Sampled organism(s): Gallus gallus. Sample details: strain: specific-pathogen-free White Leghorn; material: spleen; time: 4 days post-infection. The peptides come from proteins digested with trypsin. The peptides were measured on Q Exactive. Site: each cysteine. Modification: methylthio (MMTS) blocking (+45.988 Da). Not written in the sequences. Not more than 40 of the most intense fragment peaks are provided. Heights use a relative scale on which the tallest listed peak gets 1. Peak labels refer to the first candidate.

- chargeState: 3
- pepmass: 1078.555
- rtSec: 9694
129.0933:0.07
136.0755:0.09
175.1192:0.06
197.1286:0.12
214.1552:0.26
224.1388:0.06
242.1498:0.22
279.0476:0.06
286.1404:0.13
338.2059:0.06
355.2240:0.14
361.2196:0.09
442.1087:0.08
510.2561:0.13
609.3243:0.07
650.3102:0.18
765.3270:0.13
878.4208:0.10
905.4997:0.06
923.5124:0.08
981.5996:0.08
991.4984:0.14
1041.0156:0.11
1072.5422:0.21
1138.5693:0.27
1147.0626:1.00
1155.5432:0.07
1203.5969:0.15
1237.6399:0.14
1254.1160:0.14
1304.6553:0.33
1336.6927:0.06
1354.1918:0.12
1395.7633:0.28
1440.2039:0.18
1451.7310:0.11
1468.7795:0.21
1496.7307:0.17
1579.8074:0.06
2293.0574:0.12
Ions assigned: 175.1192 y1, 361.2196 y3, 650.3102 y6, 765.3270 y7, 878.4208 y8, 991.4984 y9, 1138.5693 y10, 1237.6399 y11, 1336.6927 y12, 1451.7310 y13, 1579.8074 y14, 1041.0156 y19 2+, 1147.0626 y21 2+, 1203.5969 y22 2+, 1254.1160 y23 2+, 1304.6553 y24 2+, 1354.1918 y25 2+, 1440.2039 y27 2+, 1496.7307 y28 2+, 242.1498 b2, 224.1388 b2-H2O, 338.2059 b3-NH3, 510.2561 b5-NH3, 609.3243 b6-NH3, 923.5124 b9-H2O, 214.1552 a2, 1072.5422 p-H2O 3+, 286.1404 LGD internal
Potential peptides:
1) QLLGDVTTIPDVSGEEKDVVFLIDSSDSVR: 0.99
Modifications: none; Elemental formula: C140H229N35O52; Matched intensity: 78%; Bond coverage: 19 of 29; Protein: Collagen alpha-3(VI) chain (COL6A3, P15989)